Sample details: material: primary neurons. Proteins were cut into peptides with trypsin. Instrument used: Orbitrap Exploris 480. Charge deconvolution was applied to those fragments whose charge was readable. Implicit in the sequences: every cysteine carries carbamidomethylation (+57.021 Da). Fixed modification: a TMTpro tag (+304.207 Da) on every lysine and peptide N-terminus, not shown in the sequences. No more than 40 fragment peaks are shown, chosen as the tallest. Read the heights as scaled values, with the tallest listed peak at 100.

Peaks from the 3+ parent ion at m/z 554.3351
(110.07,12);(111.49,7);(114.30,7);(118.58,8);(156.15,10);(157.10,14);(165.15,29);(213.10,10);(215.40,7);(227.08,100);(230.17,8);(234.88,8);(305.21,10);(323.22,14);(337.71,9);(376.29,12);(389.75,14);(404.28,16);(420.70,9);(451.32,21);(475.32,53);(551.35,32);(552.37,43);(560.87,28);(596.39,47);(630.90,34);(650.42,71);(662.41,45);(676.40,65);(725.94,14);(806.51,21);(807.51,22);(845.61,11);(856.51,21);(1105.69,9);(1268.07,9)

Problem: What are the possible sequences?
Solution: VFVVGVGM(ox)TK
Assignment confidence: confident

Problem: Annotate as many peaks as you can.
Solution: y1 at 451.32, y2 at 552.37, b1 at 404.28, b2 at 551.35, b3 at 650.42, b5 at 806.51, a1 at 376.29, whole tag at 305.21, b5 isotope at 807.51

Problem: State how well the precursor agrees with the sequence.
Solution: The theoretical value, m/z 554.3366, yields a relative error of -2.7 ppm.

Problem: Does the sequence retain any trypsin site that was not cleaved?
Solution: No missed sites.

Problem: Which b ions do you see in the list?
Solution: b1, b2, b3 and b5.

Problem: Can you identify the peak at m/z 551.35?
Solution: The identity of the m/z 551.35 peak is b2: the first 2 residues (VF), charge 1+.